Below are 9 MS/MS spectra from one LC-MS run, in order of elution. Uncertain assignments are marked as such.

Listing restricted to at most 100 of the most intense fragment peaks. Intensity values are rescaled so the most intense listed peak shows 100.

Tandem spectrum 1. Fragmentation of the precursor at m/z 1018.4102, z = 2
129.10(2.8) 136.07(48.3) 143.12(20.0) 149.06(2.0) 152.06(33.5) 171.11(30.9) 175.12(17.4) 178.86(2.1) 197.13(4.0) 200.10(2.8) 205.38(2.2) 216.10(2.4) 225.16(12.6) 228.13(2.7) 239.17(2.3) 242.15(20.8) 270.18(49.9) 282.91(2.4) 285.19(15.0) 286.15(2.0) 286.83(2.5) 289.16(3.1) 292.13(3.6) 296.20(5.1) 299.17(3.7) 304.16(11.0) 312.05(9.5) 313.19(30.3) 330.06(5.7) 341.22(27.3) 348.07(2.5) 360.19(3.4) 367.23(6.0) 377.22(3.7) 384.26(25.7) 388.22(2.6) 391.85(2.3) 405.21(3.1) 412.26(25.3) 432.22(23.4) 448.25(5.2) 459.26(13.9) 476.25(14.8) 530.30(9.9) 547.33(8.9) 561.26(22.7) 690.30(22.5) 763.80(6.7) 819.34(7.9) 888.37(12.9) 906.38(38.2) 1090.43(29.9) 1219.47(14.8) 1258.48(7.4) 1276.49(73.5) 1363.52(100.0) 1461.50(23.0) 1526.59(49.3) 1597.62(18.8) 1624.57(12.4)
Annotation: 143.12 is a2 | 171.11 is b2 | 175.12 is y1 | 242.15 is internal VAA | 270.18 is b3 | 286.15 is y2-H2O | 304.16 is y2 | 341.22 is b4 | 384.26 is a5 | 405.21 is internal VAAY | 412.26 is b5 | 432.22 is y3 | 561.26 is y4 | 690.30 is y5 | 763.80 is y13-H3PO4^2 | 819.34 is y6 | 888.37 is y7-H2O | 906.38 is y7 | 1090.43 is y9-H3PO4 | 1219.47 is y10-H3PO4 | 1276.49 is y11-H3PO4 | 1363.52 is y12-H3PO4 | 1461.50 is y12 | 1526.59 is y13-H3PO4 | 1597.62 is y14-H3PO4 | 1624.57 is y13
Call: GLVAAYSGES(+79.97)DSEEEQER [strong]; alternatively GLVAAYSGESDS(+79.97)EEEQER [very weak]
Too few site-determining ions to place the modification firmly.
PTMs: phosphorylation on S10
Explained intensity: 71%
Source protein: RNA-binding protein 10 (RBM10, P98175)
Protein positions: 727-744
Organism: Homo sapiens

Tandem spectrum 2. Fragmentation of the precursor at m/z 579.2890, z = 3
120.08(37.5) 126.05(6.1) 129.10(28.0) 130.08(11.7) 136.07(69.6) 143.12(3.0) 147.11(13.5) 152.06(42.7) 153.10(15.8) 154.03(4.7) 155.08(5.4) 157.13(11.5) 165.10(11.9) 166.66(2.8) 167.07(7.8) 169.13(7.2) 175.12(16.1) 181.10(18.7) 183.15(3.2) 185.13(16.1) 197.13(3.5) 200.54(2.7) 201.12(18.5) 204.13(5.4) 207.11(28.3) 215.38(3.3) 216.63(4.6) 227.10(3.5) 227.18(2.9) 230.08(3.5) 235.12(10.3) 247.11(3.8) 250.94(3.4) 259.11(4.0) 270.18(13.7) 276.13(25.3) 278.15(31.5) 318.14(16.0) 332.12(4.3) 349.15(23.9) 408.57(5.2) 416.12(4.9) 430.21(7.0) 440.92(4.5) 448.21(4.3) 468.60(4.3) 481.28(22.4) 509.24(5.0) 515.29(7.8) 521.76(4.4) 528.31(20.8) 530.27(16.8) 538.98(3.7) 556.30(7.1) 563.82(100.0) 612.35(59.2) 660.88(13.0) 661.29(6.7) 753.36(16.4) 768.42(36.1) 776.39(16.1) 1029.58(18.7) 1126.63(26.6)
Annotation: 129.10 is y1-H2O | 130.08 is y1-NH3 | 147.11 is y1 | 204.13 is y2 | 207.11 is a2 | 318.14 is b3-H3PO4 | 416.12 is b3 | 440.92 is y13^3 | 515.29 is y10^2 | 528.31 is y5 | 563.82 is y11^2 | 612.35 is y12^2 | 660.88 is y13^2 | 1029.58 is y10 | 1126.63 is y11
Call: AYT(+79.97)PPPPLGPHPNLGK [strong]
PTMs: phosphorylation on T3
Explained intensity: 37%
Source protein: Probable helicase with zinc finger domain (HELZ, P42694)
Protein positions: 1161-1176
Organism: Homo sapiens

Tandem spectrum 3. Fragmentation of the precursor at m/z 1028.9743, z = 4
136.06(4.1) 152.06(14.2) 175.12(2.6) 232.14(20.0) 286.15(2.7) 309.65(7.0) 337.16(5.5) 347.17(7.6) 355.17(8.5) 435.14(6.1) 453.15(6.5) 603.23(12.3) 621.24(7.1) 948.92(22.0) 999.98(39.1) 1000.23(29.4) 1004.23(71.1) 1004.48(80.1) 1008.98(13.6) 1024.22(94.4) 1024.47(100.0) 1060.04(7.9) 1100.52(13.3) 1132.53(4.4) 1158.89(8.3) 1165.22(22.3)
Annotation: 175.12 is y1 | 232.14 is y2 | 286.15 is b2 | 309.65 is y5^2 | 347.17 is y3 | 355.17 is b3-H3PO4 | 435.14 is b3-H2O | 453.15 is b3 | 603.23 is b5-H2O | 621.24 is b5 | 948.92 is y19^2 | 1004.48 is prec-H3PO4^4 | 1024.47 is prec-H2O^4 | 1060.04 is b21-H3PO4^2 | 1100.52 is b21-NH3^2 | 1132.53 is y34^3
Call: ERS(+79.97)PAPPPPAVFPAARPEPGDGLSSPAGGSYETGDRDDGR [weak]

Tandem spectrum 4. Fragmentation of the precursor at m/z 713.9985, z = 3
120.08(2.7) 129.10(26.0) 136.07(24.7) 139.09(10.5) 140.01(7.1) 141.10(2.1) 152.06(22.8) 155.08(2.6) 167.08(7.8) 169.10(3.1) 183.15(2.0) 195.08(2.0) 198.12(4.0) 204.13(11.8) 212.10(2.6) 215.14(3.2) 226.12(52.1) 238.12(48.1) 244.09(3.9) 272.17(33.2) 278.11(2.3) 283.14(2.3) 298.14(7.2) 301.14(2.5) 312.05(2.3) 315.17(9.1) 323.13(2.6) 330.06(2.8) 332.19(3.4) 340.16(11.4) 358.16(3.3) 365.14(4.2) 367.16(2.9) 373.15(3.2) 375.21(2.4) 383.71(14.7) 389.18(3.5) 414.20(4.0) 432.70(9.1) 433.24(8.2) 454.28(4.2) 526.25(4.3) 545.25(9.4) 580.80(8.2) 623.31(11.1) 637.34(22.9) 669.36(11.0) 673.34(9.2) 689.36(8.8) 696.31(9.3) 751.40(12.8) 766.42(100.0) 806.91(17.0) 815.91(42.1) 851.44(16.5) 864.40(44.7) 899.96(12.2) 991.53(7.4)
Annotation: 129.10 is y1-H2O | 204.13 is y2 | 244.09 is b3-H3PO4 | 298.14 is internal PAE | 315.17 is y3-NH3 | 332.19 is y3 | 358.16 is internal ELD | 433.24 is y4 | 526.25 is internal PAELD | 580.80 is y10^2 | 637.34 is y11^2 | 689.36 is y6 | 751.40 is y13^2 | 806.91 is y14-H2O^2 | 815.91 is y14^2 | 851.44 is y15^2 | 899.96 is y16^2
Call: SSS(+79.97)PAELDLKDDLQQTQGK [weak]; alternatively S(+79.97)SSPAELDLKDDLQQTQGK [very weak]; alternatively SS(+79.97)SPAELDLKDDLQQTQGK [very weak]
Too few site-determining ions to place the modification firmly.
Source protein: Ral GTPase-activating protein subunit alpha-2 (RALGAPA2, Q2PPJ7)
Protein positions: 819-837
Organism: Homo sapiens

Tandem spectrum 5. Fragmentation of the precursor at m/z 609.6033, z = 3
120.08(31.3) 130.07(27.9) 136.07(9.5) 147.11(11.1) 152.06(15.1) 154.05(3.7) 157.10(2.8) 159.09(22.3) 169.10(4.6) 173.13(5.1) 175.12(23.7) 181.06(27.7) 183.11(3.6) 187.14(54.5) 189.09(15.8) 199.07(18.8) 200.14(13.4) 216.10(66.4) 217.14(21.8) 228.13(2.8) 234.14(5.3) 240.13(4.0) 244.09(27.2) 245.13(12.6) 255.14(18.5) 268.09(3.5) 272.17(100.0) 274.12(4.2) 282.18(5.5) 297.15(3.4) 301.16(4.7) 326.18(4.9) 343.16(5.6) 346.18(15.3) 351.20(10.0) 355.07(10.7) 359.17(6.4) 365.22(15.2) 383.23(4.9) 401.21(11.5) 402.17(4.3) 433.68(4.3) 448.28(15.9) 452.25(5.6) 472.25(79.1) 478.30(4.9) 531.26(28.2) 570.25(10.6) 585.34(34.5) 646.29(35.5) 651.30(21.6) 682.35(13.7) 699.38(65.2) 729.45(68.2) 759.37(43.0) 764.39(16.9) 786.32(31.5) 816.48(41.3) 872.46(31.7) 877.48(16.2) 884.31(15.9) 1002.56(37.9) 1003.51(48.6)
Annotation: 120.08 is immonium F | 175.12 is y1 | 199.07 is b2-H3PO4 | 255.14 is y2-NH3 | 272.17 is y2 | 359.17 is internal PFN | 401.21 is y3 | 472.25 is y4 | 585.34 is y5 | 682.35 is y6-NH3 | 699.38 is y6 | 786.32 is b7-H3PO4
Call: S(+79.97)ESQKEDPFNIAEPR [strong]; alternatively SES(+79.97)QKEDPFNIAEPR [very weak]
Too few site-determining ions to place the modification firmly.
PTMs: phosphorylation on S1
Explained intensity: 33%
Source protein: Zinc finger protein 281 (ZNF281, Q9Y2X9)
Protein positions: 618-632
Organism: Homo sapiens

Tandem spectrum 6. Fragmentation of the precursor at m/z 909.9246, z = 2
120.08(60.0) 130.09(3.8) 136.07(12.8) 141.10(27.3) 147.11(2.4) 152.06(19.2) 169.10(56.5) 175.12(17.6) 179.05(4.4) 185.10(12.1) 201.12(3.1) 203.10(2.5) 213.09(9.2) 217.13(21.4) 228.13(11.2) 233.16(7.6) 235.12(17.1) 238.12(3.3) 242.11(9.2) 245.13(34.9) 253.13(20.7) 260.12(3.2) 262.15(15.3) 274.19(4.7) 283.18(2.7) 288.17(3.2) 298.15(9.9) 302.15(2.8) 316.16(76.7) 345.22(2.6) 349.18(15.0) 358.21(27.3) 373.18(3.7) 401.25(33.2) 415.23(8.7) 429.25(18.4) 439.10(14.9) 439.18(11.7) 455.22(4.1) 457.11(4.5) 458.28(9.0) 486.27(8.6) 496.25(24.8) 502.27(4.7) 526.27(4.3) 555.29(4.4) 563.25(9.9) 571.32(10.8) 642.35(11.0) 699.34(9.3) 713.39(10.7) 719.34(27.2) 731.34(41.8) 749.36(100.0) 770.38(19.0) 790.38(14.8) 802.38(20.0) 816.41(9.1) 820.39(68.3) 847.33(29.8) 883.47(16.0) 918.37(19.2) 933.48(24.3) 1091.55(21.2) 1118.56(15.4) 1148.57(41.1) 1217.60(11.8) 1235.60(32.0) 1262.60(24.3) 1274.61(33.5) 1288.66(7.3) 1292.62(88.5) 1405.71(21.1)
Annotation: 120.08 is immonium F | 141.10 is a2 | 169.10 is b2 | 175.12 is y1 | 245.13 is y2-NH3 | 262.15 is y2 | 288.17 is a3 | 298.15 is b3-H2O | 316.16 is b3 | 349.18 is y3 | 358.21 is internal PFL | 401.25 is a4 | 415.23 is internal PFLG | 429.25 is b4 | 458.28 is a5 | 486.27 is b5 | 496.25 is y4 | 502.27 is internal PFLGS | 555.29 is b6-H2O | 749.36 is y7-H3PO4 | 770.38 is b9-H2O | 820.39 is y8-H3PO4 | 847.33 is y7 | 883.47 is b10-H2O | 918.37 is y8 | 933.48 is y9-H3PO4 | 1091.55 is y11-H3PO4 | 1148.57 is y12-H3PO4 | 1235.60 is y13-H3PO4 | 1292.62 is y14-H3PO4 | 1405.71 is y15-H3PO4
Call: APFLGSGGTIAPS(+79.97)SFSSR [weak]; alternatively APFLGSGGTIAPSS(+79.97)FSSR [weak]
Too few site-determining ions to place the modification firmly.
Source protein: Serine/threonine-protein kinase Nek1 (NEK1, Q96PY6)
Protein positions: 423-440
Organism: Homo sapiens

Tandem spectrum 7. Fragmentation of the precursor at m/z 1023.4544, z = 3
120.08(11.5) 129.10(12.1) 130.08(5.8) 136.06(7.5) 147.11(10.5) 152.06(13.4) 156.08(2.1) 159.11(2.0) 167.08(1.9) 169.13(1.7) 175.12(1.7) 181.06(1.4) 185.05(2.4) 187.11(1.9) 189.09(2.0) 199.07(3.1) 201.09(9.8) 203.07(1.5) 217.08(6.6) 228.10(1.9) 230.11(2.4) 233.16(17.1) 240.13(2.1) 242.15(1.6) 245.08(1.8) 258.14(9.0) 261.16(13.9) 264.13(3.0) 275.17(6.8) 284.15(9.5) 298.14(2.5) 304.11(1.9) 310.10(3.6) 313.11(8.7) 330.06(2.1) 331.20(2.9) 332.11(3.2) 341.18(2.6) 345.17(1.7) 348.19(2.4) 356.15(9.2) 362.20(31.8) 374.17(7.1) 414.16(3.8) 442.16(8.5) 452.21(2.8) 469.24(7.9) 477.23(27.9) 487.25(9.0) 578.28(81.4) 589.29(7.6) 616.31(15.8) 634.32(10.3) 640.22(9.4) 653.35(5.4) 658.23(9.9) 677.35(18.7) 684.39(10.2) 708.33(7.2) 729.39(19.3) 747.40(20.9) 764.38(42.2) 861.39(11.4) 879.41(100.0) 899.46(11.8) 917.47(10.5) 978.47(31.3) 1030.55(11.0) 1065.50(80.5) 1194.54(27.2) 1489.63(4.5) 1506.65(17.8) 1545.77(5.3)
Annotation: 120.08 is immonium F | 129.10 is y1-H2O | 130.08 is y1-NH3 | 147.11 is y1 | 159.11 is internal SV-CO | 185.05 is internal DS-H2O | 187.11 is internal SV | 189.09 is internal ST | 199.07 is internal ES-H2O | 203.07 is internal DS | 217.08 is internal ES | 230.11 is y4-H2O^2 | 233.16 is a2 | 242.15 is internal QI | 245.08 is internal ED | 258.14 is y2-NH3 | 261.16 is b2 | 275.17 is y2 | 304.11 is internal TDS | 332.11 is internal SED | 345.17 is y3-NH3 | 348.19 is b3 | 362.20 is y3 | 374.17 is internal SGTQ | 477.23 is y4 | 578.28 is y5 | 616.31 is b6-H2O | 634.32 is b6 | 677.35 is y6 | 729.39 is b7-H2O | 747.40 is b7 | 764.38 is y7 | 861.39 is y8-H2O | 879.41 is y8 | 917.47 is b9-H2O | 978.47 is y9 | 1030.55 is b10-H2O | 1065.50 is y10 | 1194.54 is y11 | 1506.65 is y14-H3PO4
Call: LFSGTQISTIAESEDS(+79.97)QESVDSVTDSQK [moderate]; alternatively LFSGTQISTIAES(+79.97)EDSQESVDSVTDSQK [very weak]; alternatively LFSGTQIST(+79.97)IAESEDSQESVDSVTDSQK [very weak]; alternatively LFSGTQIS(+79.97)TIAESEDSQESVDSVTDSQK [very weak]
Too few site-determining ions to place the modification firmly.

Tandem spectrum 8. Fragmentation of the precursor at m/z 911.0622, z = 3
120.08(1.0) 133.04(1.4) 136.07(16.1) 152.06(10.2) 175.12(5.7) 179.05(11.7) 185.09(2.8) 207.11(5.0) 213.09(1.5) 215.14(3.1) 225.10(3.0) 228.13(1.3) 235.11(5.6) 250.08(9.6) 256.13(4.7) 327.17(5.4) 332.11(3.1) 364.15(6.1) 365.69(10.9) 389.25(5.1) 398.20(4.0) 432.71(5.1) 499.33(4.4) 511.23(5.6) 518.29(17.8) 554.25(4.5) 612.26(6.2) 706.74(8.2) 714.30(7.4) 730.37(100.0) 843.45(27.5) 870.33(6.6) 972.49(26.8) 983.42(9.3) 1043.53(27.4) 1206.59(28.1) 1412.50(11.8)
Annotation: 133.04 is immonium C(cam) | 175.12 is y1 | 185.09 is internal PD-CO | 207.11 is internal YA-CO | 213.09 is internal PD | 215.14 is internal TL | 225.10 is b2 | 235.11 is internal YA | 332.11 is internal ESD | 364.15 is internal YAE | 365.69 is y6^2 | 389.25 is y3 | 518.29 is y4 | 554.25 is b5 | 714.30 is b13-H3PO4^2 | 730.37 is y6 | 843.45 is y7 | 870.33 is b8-H3PO4 | 972.49 is y8 | 983.42 is b9-H3PO4 | 1043.53 is y9 | 1206.59 is y10 | 1412.50 is b12
Call: SHLSES(+79.97)C(+57.02)SIESDIYAEIPDETLR [weak]; alternatively SHLSESC(+57.02)S(+79.97)IESDIYAEIPDETLR [weak]; alternatively SHLSESC(+57.02)SIES(+79.97)DIYAEIPDETLR [very weak]
Too few site-determining ions to place the modification firmly.
Source protein: Protein-tyrosine kinase 2-beta (PTK2B, Q14289)
Protein positions: 389-411
Organism: Homo sapiens

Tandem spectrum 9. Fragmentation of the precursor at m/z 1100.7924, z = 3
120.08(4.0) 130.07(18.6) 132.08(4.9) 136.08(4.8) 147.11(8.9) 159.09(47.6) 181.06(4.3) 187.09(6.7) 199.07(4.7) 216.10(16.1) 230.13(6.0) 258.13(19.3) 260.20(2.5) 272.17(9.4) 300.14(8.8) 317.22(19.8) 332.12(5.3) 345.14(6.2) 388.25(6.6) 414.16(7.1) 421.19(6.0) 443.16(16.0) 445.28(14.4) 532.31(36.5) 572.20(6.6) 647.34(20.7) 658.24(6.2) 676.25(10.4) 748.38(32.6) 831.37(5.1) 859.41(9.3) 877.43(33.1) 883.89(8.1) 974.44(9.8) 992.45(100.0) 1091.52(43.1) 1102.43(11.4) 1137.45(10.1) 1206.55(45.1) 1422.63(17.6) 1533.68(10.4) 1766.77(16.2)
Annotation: 120.08 is immonium F | 136.08 is immonium Y | 147.11 is y1 | 159.09 is immonium W | 216.10 is internal SQ | 230.13 is a2 | 258.13 is b2 | 260.20 is y2 | 317.22 is y3 | 345.14 is internal SQE | 388.25 is y4 | 421.19 is b3 | 445.28 is y5 | 532.31 is y6 | 647.34 is y7 | 748.38 is y8 | 859.41 is y9-H2O | 877.43 is y9 | 883.89 is y17-H3PO4^2 | 974.44 is y10-H2O | 992.45 is y10 | 1091.52 is y11 | 1137.45 is b11 | 1206.55 is y12 | 1422.63 is y14-H3PO4 | 1766.77 is y17-H3PO4
Call: WAYNNSDGGTAWISQES(+79.97)FDVDETDSGAGLK [moderate]; alternatively WAYNNSDGGTAWIS(+79.97)QESFDVDETDSGAGLK [very weak]
Too few site-determining ions to place the modification firmly.
Source protein: DNA fragmentation factor subunit alpha (DFFA, O00273)
Protein positions: 94-123
Organism: Homo sapiens

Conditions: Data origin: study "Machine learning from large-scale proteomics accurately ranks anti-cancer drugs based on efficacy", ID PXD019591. Organism(s): Homo sapiens. Sample conditions: material: cancer cell line. Digest: trypsin. Instrument | Q Exactive Plus.